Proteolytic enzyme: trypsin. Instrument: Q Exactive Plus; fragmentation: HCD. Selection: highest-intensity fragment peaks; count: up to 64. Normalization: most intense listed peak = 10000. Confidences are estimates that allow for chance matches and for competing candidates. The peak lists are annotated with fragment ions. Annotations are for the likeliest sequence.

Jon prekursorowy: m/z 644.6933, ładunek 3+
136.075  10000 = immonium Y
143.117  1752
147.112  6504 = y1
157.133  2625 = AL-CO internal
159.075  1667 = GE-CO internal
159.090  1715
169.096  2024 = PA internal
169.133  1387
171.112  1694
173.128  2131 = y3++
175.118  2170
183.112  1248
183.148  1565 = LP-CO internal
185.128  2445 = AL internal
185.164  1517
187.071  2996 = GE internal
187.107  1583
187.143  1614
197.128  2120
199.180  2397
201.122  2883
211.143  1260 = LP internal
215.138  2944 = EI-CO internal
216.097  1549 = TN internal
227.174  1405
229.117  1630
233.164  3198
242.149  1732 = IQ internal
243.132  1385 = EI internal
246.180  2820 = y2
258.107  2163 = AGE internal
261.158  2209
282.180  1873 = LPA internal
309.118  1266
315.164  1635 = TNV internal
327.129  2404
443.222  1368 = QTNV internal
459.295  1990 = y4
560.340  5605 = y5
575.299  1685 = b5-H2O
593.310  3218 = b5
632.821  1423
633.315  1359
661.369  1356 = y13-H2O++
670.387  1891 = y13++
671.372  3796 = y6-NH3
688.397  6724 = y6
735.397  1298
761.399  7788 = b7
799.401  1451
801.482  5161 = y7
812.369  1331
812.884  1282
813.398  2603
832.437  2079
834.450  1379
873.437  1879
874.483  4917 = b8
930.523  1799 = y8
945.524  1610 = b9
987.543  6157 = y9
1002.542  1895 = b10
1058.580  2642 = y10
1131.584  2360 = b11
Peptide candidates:
1) MGYKLPALAGEIQTNVVK [0.99]
Mods: none
Elemental formula: C87H146N22O25S
Theoretical neutral mass: 1931.0550 Da
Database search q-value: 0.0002
Neutral mass: 1931.058 Da